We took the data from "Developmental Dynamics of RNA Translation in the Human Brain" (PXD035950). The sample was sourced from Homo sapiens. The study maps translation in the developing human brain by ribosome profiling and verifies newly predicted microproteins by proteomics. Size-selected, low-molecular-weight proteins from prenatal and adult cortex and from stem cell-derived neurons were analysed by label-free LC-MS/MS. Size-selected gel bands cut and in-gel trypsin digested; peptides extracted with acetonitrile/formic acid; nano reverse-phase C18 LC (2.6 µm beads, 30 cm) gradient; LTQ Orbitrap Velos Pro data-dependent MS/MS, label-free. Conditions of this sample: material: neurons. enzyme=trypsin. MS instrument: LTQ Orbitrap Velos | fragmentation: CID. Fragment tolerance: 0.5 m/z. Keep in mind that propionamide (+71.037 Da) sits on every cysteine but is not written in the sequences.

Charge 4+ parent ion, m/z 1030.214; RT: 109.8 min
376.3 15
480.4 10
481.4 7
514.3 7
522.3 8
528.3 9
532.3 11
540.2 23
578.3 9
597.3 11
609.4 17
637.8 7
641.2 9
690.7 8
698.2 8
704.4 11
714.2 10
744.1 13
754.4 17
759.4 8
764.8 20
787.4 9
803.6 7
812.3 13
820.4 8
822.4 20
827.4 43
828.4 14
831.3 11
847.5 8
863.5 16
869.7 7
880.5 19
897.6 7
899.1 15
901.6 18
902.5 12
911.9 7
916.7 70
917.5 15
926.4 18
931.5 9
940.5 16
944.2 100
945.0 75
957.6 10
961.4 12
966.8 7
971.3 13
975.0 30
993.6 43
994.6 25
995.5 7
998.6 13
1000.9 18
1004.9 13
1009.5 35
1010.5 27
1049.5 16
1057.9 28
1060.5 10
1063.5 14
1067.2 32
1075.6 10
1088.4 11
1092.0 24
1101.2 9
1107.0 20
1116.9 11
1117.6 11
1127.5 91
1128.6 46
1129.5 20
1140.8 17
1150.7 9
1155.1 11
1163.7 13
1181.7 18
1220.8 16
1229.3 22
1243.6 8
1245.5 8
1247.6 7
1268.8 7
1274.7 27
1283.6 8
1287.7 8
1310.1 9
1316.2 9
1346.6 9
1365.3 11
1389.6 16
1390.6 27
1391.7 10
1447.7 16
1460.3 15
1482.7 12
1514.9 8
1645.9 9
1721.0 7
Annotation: 540.2 -> y4, 641.2 -> y5, 754.4 -> y6, 901.6 -> y7, 1127.5 -> y9, 1274.7 -> y10, 637.8 -> y10²⁺, 1389.6 -> y11, 916.7 -> y16²⁺, 1009.5 -> y18²⁺, 1067.2 -> y19²⁺, 1116.9 -> y20²⁺, 597.3 -> b6, 698.2 -> b7, 827.4 -> b8, 514.3 -> b10²⁺, 1268.8 -> b12, 944.2 -> b17²⁺, 993.6 -> b18²⁺, 1365.3 -> b26²⁺, 522.3 -> y4-H2O, 880.5 -> b9-H2O, 1163.7 -> b22-H2O²⁺, 828.4 -> b8 isotope, 902.5 -> y7 isotope, 1128.6 -> y9 isotope
Best hit: SLGQNPTEAELQDM[Oxidation]INEVDADGNGTIDFPEFLTMM[Dioxidation]AR
ID confidence: 20%
Not ruled out: SLGQNPTEAELQDM[Oxidation]INEVDADGNGTIDFPEFLTM[Dioxidation]MAR - 20%
The doubt is over which residue is modified.
Precursor neutral mass: 4116.827 Da